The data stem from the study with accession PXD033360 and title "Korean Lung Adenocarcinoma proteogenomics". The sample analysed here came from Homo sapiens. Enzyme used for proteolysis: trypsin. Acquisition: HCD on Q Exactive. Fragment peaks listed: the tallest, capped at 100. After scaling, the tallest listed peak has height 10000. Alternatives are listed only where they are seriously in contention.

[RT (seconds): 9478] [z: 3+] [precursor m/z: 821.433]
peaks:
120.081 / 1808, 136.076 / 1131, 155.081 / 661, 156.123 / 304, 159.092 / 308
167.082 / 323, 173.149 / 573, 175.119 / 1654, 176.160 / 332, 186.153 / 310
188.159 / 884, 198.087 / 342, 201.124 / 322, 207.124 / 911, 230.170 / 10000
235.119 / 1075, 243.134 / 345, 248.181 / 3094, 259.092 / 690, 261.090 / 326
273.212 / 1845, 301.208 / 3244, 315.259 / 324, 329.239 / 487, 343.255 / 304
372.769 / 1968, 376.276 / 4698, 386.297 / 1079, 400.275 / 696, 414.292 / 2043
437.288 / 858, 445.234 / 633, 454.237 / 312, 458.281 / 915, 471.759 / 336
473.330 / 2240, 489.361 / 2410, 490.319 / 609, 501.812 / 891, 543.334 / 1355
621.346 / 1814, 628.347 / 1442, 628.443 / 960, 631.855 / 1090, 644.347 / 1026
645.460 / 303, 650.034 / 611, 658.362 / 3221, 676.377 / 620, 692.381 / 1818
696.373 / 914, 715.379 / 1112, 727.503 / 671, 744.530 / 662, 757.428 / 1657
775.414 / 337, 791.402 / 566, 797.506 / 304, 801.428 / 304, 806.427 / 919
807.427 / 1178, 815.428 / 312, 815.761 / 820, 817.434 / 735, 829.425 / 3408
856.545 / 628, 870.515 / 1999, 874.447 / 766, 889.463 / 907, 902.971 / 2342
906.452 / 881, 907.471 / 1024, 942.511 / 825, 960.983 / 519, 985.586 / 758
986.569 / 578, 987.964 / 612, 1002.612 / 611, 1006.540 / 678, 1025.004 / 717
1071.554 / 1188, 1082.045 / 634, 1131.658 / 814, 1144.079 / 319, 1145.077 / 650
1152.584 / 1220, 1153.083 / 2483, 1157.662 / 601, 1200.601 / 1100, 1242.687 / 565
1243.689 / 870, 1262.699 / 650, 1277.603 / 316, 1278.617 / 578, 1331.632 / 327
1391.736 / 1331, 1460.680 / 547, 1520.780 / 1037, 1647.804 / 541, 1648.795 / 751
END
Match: [TMT6plex]-AIEDGNLEEMEEEVRLK[TMT6plex]
Certainty: 99%
Could also be: none
Formula: C99[13C]8H178N24[15N]2O37S
Theoretical neutral mass: 2461.2776 Da
Cleavages seen: 16 of 16
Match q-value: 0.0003
Source protein: SWI/SNF-related matrix-associated actin-dependent regulator of chromatin subfamily A member 2 (SMARCA2, P51531)
Residues: 1328-1344
Residues the ladder does not order: none
Fragment ions: y1 = 376.276; y2 = 489.361; y3 = 645.460; y4 = 744.530; y4++ = 372.769; y5++ = 437.288; y6 = 1002.612; y6++ = 501.812; y7 = 1131.658; y8 = 1262.699; y8++ = 631.855; y9 = 1391.736; y9++ = 696.373; y10 = 1520.780; y11++ = 817.434; y13++ = 902.971; y15++ = 1025.004; b1 = 301.208; b2 = 414.292; b3 = 543.334; b4 = 658.362; b5 = 715.379; b6 = 829.425; b7 = 942.511; b8 = 1071.554; b9 = 1200.601; b10 = 1331.632; b11 = 1460.680; y4-NH3 = 727.503; y5-NH3 = 856.545; y6-NH3 = 985.586; a1 = 273.212; a2 = 386.297; a6 = 801.428; prec-H2O+++ = 815.428; prec-NH3+++ = 815.761; int. IE = 243.134; int. EE = 259.092; int. EM = 261.090; intact tag = 230.170